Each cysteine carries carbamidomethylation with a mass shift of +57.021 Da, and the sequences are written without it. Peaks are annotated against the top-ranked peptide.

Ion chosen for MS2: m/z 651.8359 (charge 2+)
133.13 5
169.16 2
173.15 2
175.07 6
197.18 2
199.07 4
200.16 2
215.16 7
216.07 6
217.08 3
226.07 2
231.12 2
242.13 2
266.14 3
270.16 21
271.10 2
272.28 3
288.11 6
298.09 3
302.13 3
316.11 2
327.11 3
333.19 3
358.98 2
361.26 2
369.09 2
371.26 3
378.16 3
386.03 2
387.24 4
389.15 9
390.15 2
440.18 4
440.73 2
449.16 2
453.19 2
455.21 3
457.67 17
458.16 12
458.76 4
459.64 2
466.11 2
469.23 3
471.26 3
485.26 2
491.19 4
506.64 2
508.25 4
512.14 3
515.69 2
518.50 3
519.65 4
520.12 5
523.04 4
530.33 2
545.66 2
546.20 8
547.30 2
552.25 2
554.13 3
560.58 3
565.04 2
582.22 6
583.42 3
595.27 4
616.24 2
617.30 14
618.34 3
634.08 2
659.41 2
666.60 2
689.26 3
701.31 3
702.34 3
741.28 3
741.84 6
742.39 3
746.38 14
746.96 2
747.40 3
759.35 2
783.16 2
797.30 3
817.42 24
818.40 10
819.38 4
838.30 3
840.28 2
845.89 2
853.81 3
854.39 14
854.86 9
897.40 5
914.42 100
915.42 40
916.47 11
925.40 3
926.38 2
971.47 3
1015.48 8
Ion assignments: y3 +TGR at 333.19, y5 +NV at 546.20, y6 +A at 617.30, y7 +E at 746.38, y8 +A at 817.42, y9 +P at 914.42, y9²⁺ at 457.67, y10 +T at 1015.48, b3 +SSL at 288.11, b4 +T at 389.15, y3-NH3 at 316.11, y9-NH3 at 897.40, b3-H2O at 270.16, b4-H2O at 371.26, b9-NH3 at 854.39, a4 at 361.26, b4 M+1 at 390.15, y5 M+1 at 547.30, y6 M+1 at 618.34, y8 M+1 at 818.40, y9 M+1 at 915.42
Interpretation: SSLTPAEANVTGR
Confidence in the match: 99%
Other candidates: -
Modified residues: none
Protein: Dynamin (Tery_2546, Q111S7)
Organism: Trichodesmium erythraeum
Order not fixed by the main ion series: S1-L3, N9-V10, T11-R13

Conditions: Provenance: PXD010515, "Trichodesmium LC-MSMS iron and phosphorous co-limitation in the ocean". Taxon: Trichodesmium erythraeum IMS101. Sample details: strain: IMS101. Proteins were proteolysed with trypsin. Source instrument: Orbitrap Fusion. The fragment scans are low resolution (about ±0.5 m/z).